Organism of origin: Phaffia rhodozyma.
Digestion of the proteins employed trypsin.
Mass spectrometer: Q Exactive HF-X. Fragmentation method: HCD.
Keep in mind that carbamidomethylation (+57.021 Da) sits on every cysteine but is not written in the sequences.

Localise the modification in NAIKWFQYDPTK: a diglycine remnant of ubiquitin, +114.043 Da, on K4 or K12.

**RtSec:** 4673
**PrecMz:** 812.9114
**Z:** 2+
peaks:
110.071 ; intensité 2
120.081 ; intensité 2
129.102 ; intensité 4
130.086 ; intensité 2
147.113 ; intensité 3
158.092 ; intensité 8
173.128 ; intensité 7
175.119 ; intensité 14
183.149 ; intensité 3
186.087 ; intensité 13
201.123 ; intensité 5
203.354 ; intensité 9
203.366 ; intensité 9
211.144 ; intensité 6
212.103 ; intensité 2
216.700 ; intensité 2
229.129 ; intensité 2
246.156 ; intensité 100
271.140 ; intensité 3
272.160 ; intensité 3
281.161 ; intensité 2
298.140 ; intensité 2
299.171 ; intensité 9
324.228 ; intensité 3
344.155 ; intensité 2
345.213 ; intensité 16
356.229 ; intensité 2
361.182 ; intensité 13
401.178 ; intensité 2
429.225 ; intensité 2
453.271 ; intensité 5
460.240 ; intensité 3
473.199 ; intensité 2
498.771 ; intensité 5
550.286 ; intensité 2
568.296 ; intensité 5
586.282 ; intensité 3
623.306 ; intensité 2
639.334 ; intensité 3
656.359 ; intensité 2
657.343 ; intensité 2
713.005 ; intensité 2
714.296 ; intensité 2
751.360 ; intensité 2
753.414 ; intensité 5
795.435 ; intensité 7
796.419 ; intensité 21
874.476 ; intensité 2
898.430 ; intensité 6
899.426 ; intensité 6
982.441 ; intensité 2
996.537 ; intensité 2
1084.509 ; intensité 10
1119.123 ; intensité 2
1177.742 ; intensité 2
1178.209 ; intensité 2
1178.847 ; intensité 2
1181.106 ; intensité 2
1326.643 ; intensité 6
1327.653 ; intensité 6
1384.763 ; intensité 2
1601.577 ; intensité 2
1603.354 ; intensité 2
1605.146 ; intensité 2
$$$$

Take y3+ at 345.213, y7+ at 898.430 and y8+ at 1084.509: this evidence fits K4 and not K12. The modification sits at K4, so the peptide is NAIK[+114.0429]WFQYDPTK.

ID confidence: 99%
Marked peaks: {"Imm-F": 120.081, "y1-H2O+": 129.102, "y1-NH3+": 130.086, "y1+": 147.113, "a2+": 158.092, "b2+": 186.087, "b3-H2O+": 281.161, "b3+": 299.171, "y3+": 345.213, "y4+": 460.240, "y5+": 623.306, "y6+": 751.360, "y7+": 898.430, "y7+ M+1": 899.426, "y8+": 1084.509, "y9+": 1326.643, "y9+ M+1": 1327.653}